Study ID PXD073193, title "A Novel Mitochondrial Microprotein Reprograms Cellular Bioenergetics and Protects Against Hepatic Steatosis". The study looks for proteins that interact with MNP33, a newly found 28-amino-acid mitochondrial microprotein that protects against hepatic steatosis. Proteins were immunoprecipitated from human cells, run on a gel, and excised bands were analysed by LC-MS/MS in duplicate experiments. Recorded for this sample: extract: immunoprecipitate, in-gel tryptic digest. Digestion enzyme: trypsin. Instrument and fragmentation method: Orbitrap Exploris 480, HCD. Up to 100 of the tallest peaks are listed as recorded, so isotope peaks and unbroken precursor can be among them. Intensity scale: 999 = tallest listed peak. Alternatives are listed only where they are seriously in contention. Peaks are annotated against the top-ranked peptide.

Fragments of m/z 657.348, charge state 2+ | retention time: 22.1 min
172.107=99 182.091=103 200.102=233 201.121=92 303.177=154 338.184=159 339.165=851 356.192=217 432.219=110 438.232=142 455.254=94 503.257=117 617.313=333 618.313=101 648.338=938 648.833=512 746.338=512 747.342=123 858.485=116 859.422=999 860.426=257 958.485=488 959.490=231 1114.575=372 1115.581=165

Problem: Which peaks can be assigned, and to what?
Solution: a2 at 172.11, b2-H2O at 182.09, b2 at 200.10, y3 at 303.18, b3-H2O at 338.18, b3-NH3 at 339.17, b3 at 356.19, y4 at 432.22, b4-NH3 at 438.23, b4 at 455.25, y5 at 503.26, parent-H2O²⁺ at 648.34, y7 at 746.34, y7 iso1 at 747.34, y8 at 859.42, y8 iso1 at 860.43, y9 at 958.49, y9 iso1 at 959.49, y10 at 1114.58, y10 iso1 at 1115.58

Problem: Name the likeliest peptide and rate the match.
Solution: QAK(fo)VLENAEGAR [90%]

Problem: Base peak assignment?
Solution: Assignment for m/z 859.422: y8, i.e. the last 8 residues (LENAEGAR), charge 1+.